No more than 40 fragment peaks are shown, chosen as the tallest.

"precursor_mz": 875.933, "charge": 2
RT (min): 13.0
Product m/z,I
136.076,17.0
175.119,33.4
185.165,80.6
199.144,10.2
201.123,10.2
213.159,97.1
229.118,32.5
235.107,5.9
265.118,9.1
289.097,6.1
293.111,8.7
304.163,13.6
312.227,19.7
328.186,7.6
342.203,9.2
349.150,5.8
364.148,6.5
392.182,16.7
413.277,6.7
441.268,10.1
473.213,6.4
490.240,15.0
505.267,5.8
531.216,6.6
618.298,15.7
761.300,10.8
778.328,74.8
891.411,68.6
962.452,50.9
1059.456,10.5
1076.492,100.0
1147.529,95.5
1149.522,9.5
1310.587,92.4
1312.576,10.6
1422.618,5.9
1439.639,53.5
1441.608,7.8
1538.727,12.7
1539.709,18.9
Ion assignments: 136.076 = immonium Y, 175.119 = y1, 185.165 = a2, 199.144 = int VV, 201.123 = int VE-CO, 213.159 = b2, 229.118 = int VE, 235.107 = int YA, 265.118 = int EY-CO, 289.097 = int C[Carbamidomethyl]Q, 293.111 = int EY, 304.163 = y2, 312.227 = b3, 328.186 = int VVE, 349.150 = int YAN, 364.148 = int EYA, 392.182 = int VEY, 413.277 = a4, 441.268 = b4, 473.213 = y3-NH3, 490.240 = y3, 618.298 = y4, 761.300 = y5-NH3, 778.328 = y5, 891.411 = y6, 962.452 = y7, 1059.456 = y8-NH3, 1076.492 = y8, 1147.529 = y9, 1310.587 = y10, 1422.618 = y11-NH3, 1439.639 = y11
First choice: LVVEYANAIC[Carbamidomethyl]QWER
Est. probability: 99%
Modifications: carbamidomethylation on C10
Formula: C78H119N21O23S
Matched intensity: 92%
Order not fixed by the main ion series: L1-V2

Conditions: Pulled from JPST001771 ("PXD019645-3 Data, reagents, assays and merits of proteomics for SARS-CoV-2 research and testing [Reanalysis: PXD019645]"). Recorded for this sample: material: cells. Enzymatic digestion was performed using trypsin. These spectra were measured on Orbitrap Fusion Lumos.